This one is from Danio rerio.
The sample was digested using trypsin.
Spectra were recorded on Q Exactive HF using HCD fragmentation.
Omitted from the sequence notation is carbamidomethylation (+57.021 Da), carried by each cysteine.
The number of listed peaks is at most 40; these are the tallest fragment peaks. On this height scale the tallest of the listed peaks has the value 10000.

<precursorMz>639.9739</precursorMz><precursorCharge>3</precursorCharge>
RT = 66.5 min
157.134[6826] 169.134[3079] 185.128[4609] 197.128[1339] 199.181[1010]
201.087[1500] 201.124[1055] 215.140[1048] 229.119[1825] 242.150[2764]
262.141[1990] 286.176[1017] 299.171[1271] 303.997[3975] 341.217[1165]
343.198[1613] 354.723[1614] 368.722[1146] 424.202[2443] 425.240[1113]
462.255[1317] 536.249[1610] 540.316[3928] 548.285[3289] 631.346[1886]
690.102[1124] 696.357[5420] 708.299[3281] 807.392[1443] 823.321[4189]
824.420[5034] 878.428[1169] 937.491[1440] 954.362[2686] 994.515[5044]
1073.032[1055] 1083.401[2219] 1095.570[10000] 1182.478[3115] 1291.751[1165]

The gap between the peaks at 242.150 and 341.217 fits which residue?
The difference is 99.067, which corresponds to valine (V), residue mass 99.068.

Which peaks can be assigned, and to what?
{"y4": 536.249, "y6": 708.299, "y7": 823.321, "y8": 954.362, "y9": 1083.401, "y10": 1182.478, "b2": 242.150, "b3": 341.217, "b5": 540.316, "b10": 1095.570, "QVA internal": 299.171, "PVVE internal": 425.240}

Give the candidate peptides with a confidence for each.
1. IQVAQPVVEMDGDEMTR (99%)

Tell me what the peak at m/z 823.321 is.
mz=823.321; ion=y7; description=the last 7 residues (DGDEMTR), charge 1+

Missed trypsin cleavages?
None present.